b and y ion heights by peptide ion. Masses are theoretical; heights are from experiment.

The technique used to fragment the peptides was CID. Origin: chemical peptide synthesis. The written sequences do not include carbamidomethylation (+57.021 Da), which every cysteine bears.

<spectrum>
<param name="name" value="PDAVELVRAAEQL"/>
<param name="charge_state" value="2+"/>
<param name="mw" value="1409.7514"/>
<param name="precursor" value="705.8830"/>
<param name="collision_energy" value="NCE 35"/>
<Mz>213.087 260.160 284.124 344.193 383.193 389.203 393.727 440.748 450.269 460.240 476.267 512.235 531.277 564.325 576.306 599.843 625.319 640.336 657.357 687.378 724.388 786.447 880.489 899.531 951.526 1022.563 1028.573 1127.642 1151.605 1198.679 1279.664 1313.706</Mz>
<rel_int>4.6 8.1 12.7 0.2 13.5 7.8 0.1 2.1 0.2 2.9 3.7 19.5 10.2 0.3 12.3 0.5 26.6 100.0 1.4 50.1 17.0 30.4 31.6 23.6 19.2 62.1 42.0 7.3 51.0 8.2 1.2 1.8</rel_int>
<ann>"b2" "y2" "b3" "y6++" "b4" "y3" "y7++" "b8++" "y8++" "y4" "b9++" "b5" "y5" "y10++" "b11++" "y11++" "b6" "b12++" "y12++" "y6" "b7" "y7" "b8" "y8" "b9" "b10" "y9" "y10" "b11" "y11" "b12" "y12"</ann>
</spectrum>

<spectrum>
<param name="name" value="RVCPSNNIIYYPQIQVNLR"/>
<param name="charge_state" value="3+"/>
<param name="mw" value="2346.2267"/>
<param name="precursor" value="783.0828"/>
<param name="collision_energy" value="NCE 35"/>
<Mz>256.177 288.203 357.671 371.732 402.246 414.693 416.207 435.761 471.235 484.288 501.314 513.260 527.777 565.819 609.308 629.373 647.351 690.840 703.893 714.335 739.366 742.457 803.396 817.457 828.378 859.938 870.516 874.478 917.994 923.967 941.462 966.521 967.568 973.501 1030.523 1054.546 1096.070 1130.632 1217.609 1293.695 1380.673 1406.779 1605.784</Mz>
<rel_int>0.6 0.7 0.2 0.4 8.1 2.2 2.9 0.5 16.2 30.4 9.5 0.1 18.6 25.7 49.4 12.9 15.2 100.0 10.9 2.5 4.8 9.7 4.1 1.0 6.7 21.2 3.6 0.2 0.2 15.1 13.7 1.8 81.6 19.5 4.7 14.1 0.2 19.7 10.7 15.1 16.0 4.8 0.2</rel_int>
<ann>"b2" "y2" "b6++" "y6++" "y3" "b7++" "b3" "y7++" "b8++" "y8++" "y4" "b4" "b9++" "y9++" "b10++" "y5" "y10++" "b11++" "y11++" "b6" "b12++" "y6" "b13++" "y13++" "b7" "b14++" "y7" "y14++" "y15++" "b15++" "b8" "y16++" "y8" "b16++" "b17++" "b9" "y18++" "y9" "b10" "y10" "b11" "y11" "b13"</ann>
</spectrum>

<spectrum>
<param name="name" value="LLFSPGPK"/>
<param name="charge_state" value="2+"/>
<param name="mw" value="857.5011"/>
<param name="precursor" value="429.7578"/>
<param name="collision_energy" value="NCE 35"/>
<Mz>147.113 227.175 243.140 244.166 301.187 316.674 373.216 374.244 398.240 461.276 485.272 558.329 615.350 632.340 712.403 745.424</Mz>
<rel_int>0.1 31.5 0.1 0.1 0.1 0.7 0.9 2.8 1.0 0.6 5.2 0.1 0.2 100.0 0.1 2.6</rel_int>
<ann>"y1" "b2" "y5++" "y2" "y3" "y6++" "y7++" "b3" "y4" "b4" "y5" "b5" "b6" "y6" "b7" "y7"</ann>
</spectrum>

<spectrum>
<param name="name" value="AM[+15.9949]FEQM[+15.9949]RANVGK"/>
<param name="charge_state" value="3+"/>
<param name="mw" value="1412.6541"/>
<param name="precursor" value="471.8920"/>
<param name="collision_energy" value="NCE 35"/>
<Mz>147.113 204.134 209.126 219.080 303.203 322.696 366.148 396.213 417.246 460.243 463.697 488.283 495.191 499.215 524.764 556.237 598.298 605.771 623.249 634.282 644.384 671.816 770.285 791.419 919.478 926.386 997.423 1111.466</Mz>
<rel_int>0.2 0.4 0.2 5.6 0.3 0.4 1.3 2.2 0.2 4.7 0.3 0.3 0.5 0.1 10.2 0.3 100.0 0.6 0.2 0.8 0.3 4.1 0.1 0.1 0.1 0.1 0.1 0.1</rel_int>
<ann>"y1" "y2" "y4++" "b2" "y3" "y6++" "b3" "y7++" "y4" "y8++" "b7++" "y5" "b4" "b8++" "y9++" "b9++" "y10++" "b10++" "b5" "b11++" "y6" "y11++" "b6" "y7" "y8" "b7" "b8" "b9"</ann>
</spectrum>

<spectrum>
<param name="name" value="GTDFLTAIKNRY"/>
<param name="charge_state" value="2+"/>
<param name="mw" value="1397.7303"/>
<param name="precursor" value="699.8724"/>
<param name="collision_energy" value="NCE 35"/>
<Mz>274.103 338.182 382.724 421.172 433.248 452.225 474.263 489.790 531.285 534.256 563.324 580.320 609.336 620.838 635.304 671.362 693.404 706.341 764.441 819.425 865.489 947.520 978.573 1061.563 1125.641 1217.664 1240.668</Mz>
<rel_int>5.6 4.6 2.4 7.1 12.7 36.2 1.0 13.2 2.1 8.6 49.5 62.5 51.5 24.0 5.2 8.7 34.8 4.5 56.2 8.1 100.0 0.6 25.0 2.1 3.1 0.7 1.9</rel_int>
<ann>"b3" "y2" "y6++" "b4" "y7++" "y3" "b9++" "y8++" "b10++" "b5" "y9++" "y4" "b11++" "y10++" "b6" "y11++" "y5" "b7" "y6" "b8" "y7" "b9" "y8" "b10" "y9" "b11" "y10"</ann>
</spectrum>

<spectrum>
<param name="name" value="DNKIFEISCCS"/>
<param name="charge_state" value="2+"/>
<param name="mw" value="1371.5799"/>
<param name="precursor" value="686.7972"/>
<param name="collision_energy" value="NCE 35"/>
<Mz>230.077 266.081 358.172 374.187 426.111 471.256 474.245 513.143 554.261 572.262 618.325 626.227 629.284 634.276 747.367 755.270 860.451 902.338 947.483 1015.422 1107.514 1143.517 1257.560 1267.545</Mz>
<rel_int>0.8 10.8 3.1 0.4 7.6 9.0 0.4 73.3 1.5 2.3 19.7 21.5 5.6 14.8 15.7 20.6 100.0 14.1 8.5 5.3 3.5 1.4 0.1 0.1</rel_int>
<ann>"b2" "y2" "b3" "b6++" "y3" "b4" "b8++" "y4" "b9++" "y9++" "b5" "y5" "y10++" "b10++" "b6" "y6" "b7" "y7" "b8" "y8" "b9" "y9" "y10" "b10"</ann>
</spectrum>

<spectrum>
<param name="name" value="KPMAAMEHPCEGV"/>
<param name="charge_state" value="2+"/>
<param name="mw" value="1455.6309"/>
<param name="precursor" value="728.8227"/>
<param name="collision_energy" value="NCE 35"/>
<Mz>226.155 304.150 357.195 380.180 414.171 428.233 448.710 464.181 479.691 497.236 499.270 515.210 550.729 561.234 577.251 616.249 630.310 641.773 664.775 670.283 698.293 759.353 827.335 896.412 958.376 993.464 1029.413 1100.450 1153.495 1231.490 1282.538 1328.543 1339.559</Mz>
<rel_int>2.4 0.4 1.3 0.1 0.1 2.7 1.1 4.5 0.1 1.2 4.9 1.1 0.1 72.9 17.3 0.8 5.4 45.6 19.3 22.7 9.3 12.9 3.9 100.0 9.1 3.1 10.7 16.3 1.2 15.6 0.5 17.1 0.1</rel_int>
<ann>"b2" "y3" "b3" "b7++" "y7++" "b4" "b8++" "y4" "y8++" "b9++" "b5" "y9++" "y10++" "y5" "b10++" "y11++" "b6" "b11++" "y12++" "b12++" "y6" "b7" "y7" "b8" "y8" "b9" "y9" "y10" "b10" "y11" "b11" "y12" "b12"</ann>
</spectrum>

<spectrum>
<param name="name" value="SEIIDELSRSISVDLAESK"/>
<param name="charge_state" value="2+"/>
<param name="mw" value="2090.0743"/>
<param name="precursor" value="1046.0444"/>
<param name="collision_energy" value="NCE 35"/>
<Mz>330.166 363.187 434.225 443.250 481.264 522.272 547.309 558.277 565.788 622.330 646.346 662.336 665.846 687.320 702.888 715.380 761.404 767.410 772.894 800.404 824.923 829.436 848.436 864.954 881.465 887.436 929.476 938.007 961.520 1002.528 1043.537 1048.552 1130.569 1204.653 1243.653 1291.685 1330.685 1404.769 1429.753 1533.812 1544.780 1648.839 1657.864 1728.901 1761.923 1857.944 1875.007 1944.976</Mz>
<rel_int>3.7 7.1 13.5 3.5 1.0 2.7 55.9 2.0 1.9 2.4 3.9 46.2 4.1 6.1 2.5 2.4 16.7 61.0 4.7 4.1 7.3 5.0 51.7 3.3 10.9 2.5 5.8 23.4 13.4 12.4 0.1 1.0 15.7 7.8 67.3 13.7 20.4 7.9 63.4 4.5 100.0 6.5 27.6 23.0 2.0 42.3 0.5 4.7</rel_int>
<ann>"b3" "y3" "y4" "b4" "y9++" "b9++" "y5" "b5" "b10++" "b11++" "y12++" "y6" "b12++" "b6" "y13++" "b13++" "y7" "y14++" "b14++" "b7" "y15++" "b15++" "y8" "b16++" "y16++" "b8" "b17++" "y17++" "y9" "y18++" "b9" "y10" "b10" "y11" "b11" "y12" "b12" "y13" "b13" "y14" "b14" "y15" "b15" "b16" "y16" "b17" "y17" "b18"</ann>
</spectrum>

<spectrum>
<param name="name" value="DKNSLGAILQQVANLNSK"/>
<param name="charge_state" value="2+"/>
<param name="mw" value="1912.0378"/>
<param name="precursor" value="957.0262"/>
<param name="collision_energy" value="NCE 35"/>
<Mz>348.188 358.172 445.204 461.272 501.272 558.288 575.315 614.356 615.310 634.354 646.352 678.386 686.347 734.928 745.420 778.444 783.436 799.431 835.465 840.457 873.479 883.973 899.513 912.515 1001.537 1040.573 1114.621 1168.632 1227.706 1267.700 1298.743 1338.738 1355.764 1452.781 1468.848 1555.880 1565.865 1669.923 1679.907 1766.940</Mz>
<rel_int>11.9 3.4 4.8 10.9 1.1 18.8 28.3 0.2 5.4 1.1 42.1 0.9 16.5 0.6 35.3 1.0 8.6 40.9 3.6 2.9 28.1 4.2 64.2 28.8 39.6 18.2 100.0 17.1 41.2 29.9 19.0 28.7 79.0 12.9 11.2 10.9 12.6 4.4 4.6 0.4</rel_int>
<ann>"y3" "b3" "b4" "y4" "y9++" "b5" "y5" "y11++" "b6" "b12++" "y6" "y13++" "b7" "y14++" "y7" "y15++" "b15++" "b8" "y16++" "b16++" "y8" "b17++" "y17++" "b9" "y9" "b10" "y10" "b11" "y11" "b12" "y12" "b13" "y13" "b14" "y14" "y15" "b15" "y16" "b16" "b17"</ann>
</spectrum>

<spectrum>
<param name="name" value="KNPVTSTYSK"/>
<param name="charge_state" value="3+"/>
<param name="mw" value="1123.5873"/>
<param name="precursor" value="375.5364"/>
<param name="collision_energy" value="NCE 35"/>
<Mz>122.076 147.113 199.108 220.137 234.145 243.145 249.632 270.661 293.148 314.177 340.198 343.671 393.206 397.208 439.266 441.732 446.232 489.748 498.256 540.314 585.288 627.346 686.336 728.394 785.404</Mz>
<rel_int>0.4 14.4 6.5 52.4 13.0 7.4 16.6 68.1 48.1 16.1 36.9 46.1 6.1 57.2 78.1 16.1 16.0 12.4 51.5 47.8 100.0 9.0 95.2 2.0 0.1</rel_int>
<ann>"b2++" "y1" "y3++" "b4++" "y2" "b2" "y4++" "b5++" "y5++" "b6++" "b3" "y6++" "y7++" "y3" "b4" "y8++" "b8++" "b9++" "y4" "b5" "y5" "b6" "y6" "b7" "y7"</ann>
</spectrum>

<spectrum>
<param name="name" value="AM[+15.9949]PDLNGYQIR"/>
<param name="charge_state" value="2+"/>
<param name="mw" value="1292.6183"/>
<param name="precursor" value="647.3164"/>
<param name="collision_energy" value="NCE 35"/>
<Mz>219.080 288.203 316.133 318.677 416.262 431.159 432.240 538.280 544.244 579.325 636.346 658.286 715.308 750.389 863.473 878.371 978.500 1006.430 1075.553 1119.514 1222.589</Mz>
<rel_int>13.8 1.4 0.3 0.1 3.1 1.0 0.3 100.0 5.7 1.9 6.4 1.6 1.1 9.4 3.5 1.6 0.8 1.7 99.0 1.7 0.1</rel_int>
<ann>"b2" "y2" "b3" "y5++" "y3" "b4" "y7++" "y9++" "b5" "y4" "y5" "b6" "b7" "y6" "y7" "b8" "y8" "b9" "y9" "b10" "y10"</ann>
</spectrum>

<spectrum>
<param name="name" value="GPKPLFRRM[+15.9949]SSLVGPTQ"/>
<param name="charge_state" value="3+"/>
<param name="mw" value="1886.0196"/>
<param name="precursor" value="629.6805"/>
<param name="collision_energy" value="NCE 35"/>
<Mz>247.160 248.124 283.176 320.694 345.177 398.745 402.198 493.313 501.267 546.279 550.313 593.829 614.351 637.345 640.382 693.887 697.864 701.383 743.422 754.406 771.932 788.415 802.932 820.459 866.980 870.983 915.506 935.450 952.584 1091.551</Mz>
<rel_int>0.1 1.5 1.4 0.1 3.1 0.4 6.9 1.0 2.0 1.3 1.5 2.3 6.4 0.4 0.8 8.2 2.3 0.7 50.7 1.1 59.4 1.6 40.2 4.0 5.6 100.0 0.1 0.1 0.2 0.1</rel_int>
<ann>"b5++" "y2" "b3" "b6++" "y3" "b7++" "y4" "b5" "y5" "y10++" "b9++" "b10++" "y6" "b11++" "b6" "b12++" "y12++" "y7" "b13++" "y13++" "b14++" "y8" "y14++" "b15++" "y15++" "b16++" "y16++" "y9" "b8" "y10"</ann>
</spectrum>

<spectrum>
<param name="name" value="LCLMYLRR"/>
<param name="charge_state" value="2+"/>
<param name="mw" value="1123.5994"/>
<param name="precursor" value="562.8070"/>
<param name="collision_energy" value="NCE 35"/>
<Mz>175.119 274.122 304.187 331.220 387.206 426.250 444.304 475.751 506.265 518.247 607.367 681.310 738.408 794.394 851.492 950.495 1011.523</Mz>
<rel_int>32.3 57.8 5.5 6.0 35.1 52.9 14.8 6.8 53.2 74.3 20.1 9.3 23.1 6.6 20.5 100.0 2.4</rel_int>
<ann>"y1" "b2" "y4++" "y2" "b3" "y6++" "y3" "b7++" "y7++" "b4" "y4" "b5" "y5" "b6" "y6" "b7" "y7"</ann>
</spectrum>